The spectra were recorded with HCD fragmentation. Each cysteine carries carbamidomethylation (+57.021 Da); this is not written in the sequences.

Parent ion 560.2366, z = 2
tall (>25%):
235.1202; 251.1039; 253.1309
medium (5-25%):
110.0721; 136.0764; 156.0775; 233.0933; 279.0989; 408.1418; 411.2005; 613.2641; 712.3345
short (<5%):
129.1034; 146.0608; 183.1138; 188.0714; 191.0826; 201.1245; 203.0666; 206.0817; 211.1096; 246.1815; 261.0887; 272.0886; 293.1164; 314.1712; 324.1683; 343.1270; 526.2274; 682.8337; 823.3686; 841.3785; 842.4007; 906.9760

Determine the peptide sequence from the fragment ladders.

A precursor at m/z 560.2366 with charge 2+ means a neutral mass of 1118.459 Da.

y series, C-terminal end first, starting from the mass of water plus a proton (19.018):
y1 156.0775: +137.0597 = H
y2 253.1309: +97.0534 = P
y3 324.1683: +71.0374 = A
y4 411.2005: +87.0322 = S
y5 526.2274: +115.0269 = D
y6 613.2641: +87.0367 = S
y7 712.3345: +99.0704 = V
y8 841.3785: +129.0440 = E
Between the last y ion and the whole peptide (MH+): 278.09 = possibly D + Y, or M + M(+15.99) (order not shown)

Start at 1.007 (a proton) and follow the b series from the N-terminus:
b2 279.0989: +278.0916 = possibly D + Y, or F + M, or M + M(+15.99) (order not shown)
b3 408.1418: +129.0429 = E

Result: [278.0916 Da]EVSDSAPH, incomplete where a mass is shown.

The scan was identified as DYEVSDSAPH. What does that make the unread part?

- DY: calculated 278.090, observed 278.0916
Whole peptide: calculated 1118.452 Da, measured 1118.459.

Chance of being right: 99%
Ions assigned:
251.1039  a2
253.1309  y2
235.1202  y2-H2O
279.0989  b2
136.0764  imm Y
156.0775  y1
613.2641  y6
408.1418  b3
110.0721  imm H
411.2005  y4
712.3345  y7
261.0887  b2-H2O
841.3785  y8
526.2274  y5
324.1683  y3
293.1164  internal-YE
203.0666  internal-SD
823.3686  y8-H2O